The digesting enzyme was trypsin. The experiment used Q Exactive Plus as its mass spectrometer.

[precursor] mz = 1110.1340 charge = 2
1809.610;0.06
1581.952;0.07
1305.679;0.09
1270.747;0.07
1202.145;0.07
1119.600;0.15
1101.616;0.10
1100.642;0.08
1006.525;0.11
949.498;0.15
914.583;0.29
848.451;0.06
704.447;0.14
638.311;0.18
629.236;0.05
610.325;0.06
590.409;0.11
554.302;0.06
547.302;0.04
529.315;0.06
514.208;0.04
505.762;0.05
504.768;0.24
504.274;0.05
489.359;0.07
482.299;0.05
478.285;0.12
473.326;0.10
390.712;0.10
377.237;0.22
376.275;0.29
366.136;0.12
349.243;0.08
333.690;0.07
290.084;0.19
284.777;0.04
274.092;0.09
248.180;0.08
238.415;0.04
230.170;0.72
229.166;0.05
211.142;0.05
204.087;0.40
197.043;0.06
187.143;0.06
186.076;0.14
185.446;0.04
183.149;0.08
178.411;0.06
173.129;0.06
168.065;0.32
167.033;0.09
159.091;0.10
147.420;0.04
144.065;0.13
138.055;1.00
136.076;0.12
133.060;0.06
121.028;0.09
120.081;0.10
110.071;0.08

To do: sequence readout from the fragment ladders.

Precursor: m/z 1110.1340; charge: 2+; neutral mass: 2218.253 Da.

Start at 19.018 (water plus a proton) and follow the y series from the C-terminus:
y1 376.275: +357.257 = K(+229.16)
y2 489.359: +113.084 = L/I
y3 590.409: +101.050 = T
y4 704.447: +114.038 = N
y6 914.583: +210.136 = perhaps L/I + P (order unknown)
y ion 1581.952: +667.369 = an open gap
Whole peptide (MH+) minus the last y ion: 637.31 = an open gap

b series (read from the N-terminus; start 1.007, a proton):
b1 377.237: +376.230 = F with the terminal +229.16
b2 478.285: +101.048 = T
b3 638.311: +160.026 = C(+57.02)
b5 848.451: +210.140 = perhaps L/I + P (order unknown)
b6 949.498: +101.047 = T
b7 1006.525: +57.027 = G
b8 1119.600: +113.075 = L/I
b9 1305.679: +186.079 = W

Partial sequence: (tmt)-FTC(cam)<210.140>TGLW<210.136>NTLK(tmt). I and L are not distinguished.

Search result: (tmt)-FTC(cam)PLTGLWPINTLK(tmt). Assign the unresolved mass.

210.140 = PL (calculated 210.137)
210.136 = PI (calculated 210.137)
Calculated mass 2218.259 Da; observed 2218.253 Da.

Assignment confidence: 99%
Ion assignments: 120.081 is imm F; 159.091 is imm W; 230.170 is intact tag; 349.243 is a1; 376.275 is y1; 377.237 is b1; 478.285 is b2; 482.299 is internal-PLTGL; 489.359 is y2; 590.409 is y3; 610.325 is a3; 638.311 is b3; 704.447 is y4; 848.451 is b5; 914.583 is y6; 949.498 is b6; 1006.525 is b7; 1101.616 is precursor-17(2+); 1119.600 is b8; 1305.679 is b9; 1581.952 is y12